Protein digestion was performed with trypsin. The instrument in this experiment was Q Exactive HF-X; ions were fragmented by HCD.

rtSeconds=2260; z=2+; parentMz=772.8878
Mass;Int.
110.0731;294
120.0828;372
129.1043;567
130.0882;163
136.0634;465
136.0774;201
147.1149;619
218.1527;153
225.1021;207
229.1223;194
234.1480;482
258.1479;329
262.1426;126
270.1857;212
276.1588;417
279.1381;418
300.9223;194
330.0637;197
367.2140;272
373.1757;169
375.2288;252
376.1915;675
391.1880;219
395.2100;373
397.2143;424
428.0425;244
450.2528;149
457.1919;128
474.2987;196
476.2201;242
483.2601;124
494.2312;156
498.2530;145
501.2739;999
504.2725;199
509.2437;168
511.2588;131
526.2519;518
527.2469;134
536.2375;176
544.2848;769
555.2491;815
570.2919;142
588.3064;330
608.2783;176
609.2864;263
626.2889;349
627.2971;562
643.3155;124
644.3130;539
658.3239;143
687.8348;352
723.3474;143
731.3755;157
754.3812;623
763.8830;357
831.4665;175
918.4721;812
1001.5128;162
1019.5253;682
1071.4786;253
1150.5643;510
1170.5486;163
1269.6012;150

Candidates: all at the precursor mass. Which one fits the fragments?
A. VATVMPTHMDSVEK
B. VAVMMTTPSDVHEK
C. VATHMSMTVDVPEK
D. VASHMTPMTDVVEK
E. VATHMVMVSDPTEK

Best fit: D
b and y ion matches: 7 for A, 6 for B, 7 for C, 18 for D and 6 for E.

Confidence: confident, 99%
Assignments: 147.1149 [y1 +K], 276.1588 [y2 +E], 375.2288 [y3 +V], 474.2987 [y4 +V], 918.4721 [y8], 1019.5253 [y9 +T], 1150.5643 [y10 +M], 644.3130 [y11(2+) +H], 687.8348 [y12(2+) +S], 723.3474 [y13(2+) +A], 258.1479 [b3 +VAS], 395.2100 [b4 +H], 526.2519 [b5 +M], 627.2971 [b6 +T], 1071.4786 [b10], 536.2375 [b10(2+)], 1170.5486 [b11 +V], 1269.6012 [b12 +V], 129.1043 [y1-18], 130.0882 [y1-17], 1001.5128 [y9-18], 609.2864 [b6-18], 367.2140 [a4], 498.2530 [a5], 763.8830 [precursor-18(2+)], 225.1021 [SH internal], 229.1223 [VE internal], 457.1919 [SHMT internal], 110.0731 [imm(H)]